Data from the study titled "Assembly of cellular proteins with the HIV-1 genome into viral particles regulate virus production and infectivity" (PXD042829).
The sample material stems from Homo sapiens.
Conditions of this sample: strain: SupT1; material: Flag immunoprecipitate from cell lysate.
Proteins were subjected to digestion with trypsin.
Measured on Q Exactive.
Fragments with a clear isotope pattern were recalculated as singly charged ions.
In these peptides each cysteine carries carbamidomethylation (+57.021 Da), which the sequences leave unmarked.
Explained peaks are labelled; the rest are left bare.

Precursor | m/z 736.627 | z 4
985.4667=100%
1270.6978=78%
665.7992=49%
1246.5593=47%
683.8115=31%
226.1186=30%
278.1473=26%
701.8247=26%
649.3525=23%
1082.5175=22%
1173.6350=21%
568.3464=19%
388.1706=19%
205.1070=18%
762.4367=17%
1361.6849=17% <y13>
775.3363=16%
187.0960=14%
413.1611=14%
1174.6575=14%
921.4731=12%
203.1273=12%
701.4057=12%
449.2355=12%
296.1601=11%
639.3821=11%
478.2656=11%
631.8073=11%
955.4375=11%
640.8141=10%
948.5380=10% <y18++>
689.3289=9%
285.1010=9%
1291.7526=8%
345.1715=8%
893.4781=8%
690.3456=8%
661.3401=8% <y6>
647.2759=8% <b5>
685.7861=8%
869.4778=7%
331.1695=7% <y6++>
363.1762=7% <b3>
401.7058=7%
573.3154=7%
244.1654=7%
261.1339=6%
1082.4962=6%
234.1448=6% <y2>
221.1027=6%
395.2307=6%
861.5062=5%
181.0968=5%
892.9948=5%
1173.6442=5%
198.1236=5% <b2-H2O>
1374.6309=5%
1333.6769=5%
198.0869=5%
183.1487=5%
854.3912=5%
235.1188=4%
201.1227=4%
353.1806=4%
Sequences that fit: {"SKM[Oxidation]M[Oxidation]HNSLSRLPPASLSSNLVACVPSK": "uncertain, 60%", "anything else": "uncertain, 40%"}